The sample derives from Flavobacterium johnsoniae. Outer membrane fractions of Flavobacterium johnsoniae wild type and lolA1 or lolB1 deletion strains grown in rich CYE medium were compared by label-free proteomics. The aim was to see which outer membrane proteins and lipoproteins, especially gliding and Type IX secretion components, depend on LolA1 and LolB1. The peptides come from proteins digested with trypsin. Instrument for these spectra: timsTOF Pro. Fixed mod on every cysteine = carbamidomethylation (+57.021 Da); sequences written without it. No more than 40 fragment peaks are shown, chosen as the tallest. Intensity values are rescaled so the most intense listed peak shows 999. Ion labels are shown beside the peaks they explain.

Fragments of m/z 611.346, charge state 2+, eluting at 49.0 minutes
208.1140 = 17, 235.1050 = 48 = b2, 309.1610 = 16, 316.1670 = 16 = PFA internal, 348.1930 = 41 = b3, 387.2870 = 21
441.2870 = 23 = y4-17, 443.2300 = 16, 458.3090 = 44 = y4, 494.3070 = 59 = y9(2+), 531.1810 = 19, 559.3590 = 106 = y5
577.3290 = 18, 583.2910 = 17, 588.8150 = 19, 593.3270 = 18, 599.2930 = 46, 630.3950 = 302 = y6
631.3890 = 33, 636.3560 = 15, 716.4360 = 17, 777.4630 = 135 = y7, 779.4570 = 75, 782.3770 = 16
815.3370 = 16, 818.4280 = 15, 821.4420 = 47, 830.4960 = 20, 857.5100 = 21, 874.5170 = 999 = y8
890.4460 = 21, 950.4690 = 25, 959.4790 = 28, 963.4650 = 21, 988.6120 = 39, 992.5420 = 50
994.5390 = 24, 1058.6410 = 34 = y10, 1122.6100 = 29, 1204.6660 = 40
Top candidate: YALPFATAVLR
Conf.: 0.90
Other contenders: n/a
Molecular formula: C59H92N14O14
Theoretical neutral mass: 1220.6917 Da
Bonds covered: 7 of 10
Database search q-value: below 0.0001
Species: Flavobacterium johnsoniae
Residues whose order the peaks leave open: A8-R11